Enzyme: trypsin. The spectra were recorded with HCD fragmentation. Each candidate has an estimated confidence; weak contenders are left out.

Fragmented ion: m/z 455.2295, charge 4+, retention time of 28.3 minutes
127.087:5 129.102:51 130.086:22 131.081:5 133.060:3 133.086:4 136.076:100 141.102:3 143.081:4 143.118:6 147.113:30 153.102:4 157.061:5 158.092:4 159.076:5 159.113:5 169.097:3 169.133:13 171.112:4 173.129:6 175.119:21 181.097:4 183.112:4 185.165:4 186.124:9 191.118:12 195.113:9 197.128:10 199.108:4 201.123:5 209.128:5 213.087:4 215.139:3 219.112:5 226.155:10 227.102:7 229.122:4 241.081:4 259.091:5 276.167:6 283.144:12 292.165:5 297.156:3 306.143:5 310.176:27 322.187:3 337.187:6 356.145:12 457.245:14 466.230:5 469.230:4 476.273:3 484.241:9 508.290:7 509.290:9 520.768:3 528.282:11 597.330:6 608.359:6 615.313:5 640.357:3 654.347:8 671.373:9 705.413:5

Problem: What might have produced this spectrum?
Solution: KPEEIGKEEYSAFYK (near certain, 99%)

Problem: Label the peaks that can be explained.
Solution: 136.076: imm Y, 129.102: y1-H2O, 147.113: y1, 310.176: y2, 130.086: y1-NH3, 457.245: y3, 356.145: int PEE, 191.118: int AF-CO, 528.282: y4, 226.155: b2, 186.124: int GK, 484.241: b4, 654.347: b6, 227.102: int PE, 337.187: b3-H2O, 597.330: b5, 143.118: int IG-CO, 615.313: y5, 306.143: int SAF, 209.128: b2-NH3, 259.091: int EE, 219.112: int AF, 292.165: y2-H2O, 466.230: b4-H2O, 159.076: int SA, 131.081: int SA-CO, 199.108: int PE-CO, 241.081: int EE-H2O, 171.112: int IG, 469.230: int PEEI, 169.097: b3-H2O 2+, 520.768: b9 2+

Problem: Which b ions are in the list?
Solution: b2, b4, b5, b6 and b9.

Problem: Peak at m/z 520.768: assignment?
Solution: Ion b9 2+ is the peak at m/z 520.768: the first 9 residues (KPEEIGKEE), charge 2+.

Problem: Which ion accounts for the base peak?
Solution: The peak at m/z 136.076 belongs to imm Y, i.e. the immonium ion of tyrosine.